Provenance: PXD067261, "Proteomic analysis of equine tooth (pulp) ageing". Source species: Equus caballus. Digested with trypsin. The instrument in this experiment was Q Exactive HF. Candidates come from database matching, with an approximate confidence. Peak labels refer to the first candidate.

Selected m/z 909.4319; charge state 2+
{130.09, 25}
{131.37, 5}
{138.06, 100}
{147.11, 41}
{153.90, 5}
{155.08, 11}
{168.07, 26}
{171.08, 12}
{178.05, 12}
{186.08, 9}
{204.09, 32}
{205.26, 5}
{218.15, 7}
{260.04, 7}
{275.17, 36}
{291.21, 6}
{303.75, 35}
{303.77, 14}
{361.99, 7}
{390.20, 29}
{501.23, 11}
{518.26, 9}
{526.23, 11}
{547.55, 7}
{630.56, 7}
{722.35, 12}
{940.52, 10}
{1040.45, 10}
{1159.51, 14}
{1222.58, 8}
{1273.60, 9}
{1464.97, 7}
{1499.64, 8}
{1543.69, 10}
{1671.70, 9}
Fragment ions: 147.11 (y1 +K), 218.15 (y2 +A), 275.17 (y3 +G), 390.20 (y4 +D), 518.26 (y5 +Q), 526.23 (b4), 722.35 (b6 +PV), 1040.45 (b9 +GTC[Carbamidomethyl]), 1543.69 (b13), 130.09 (y1-NH3), 501.23 (y5-NH3)
Suggested sequence: [Gln->pyro-Glu]-QEREPVGTC[Carbamidomethyl]FLQDGAK, probability 99%
Mass error: +4.3 ppm
Bonds covered: 8 of 15
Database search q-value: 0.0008
Precursor neutral mass: 1816.849 Da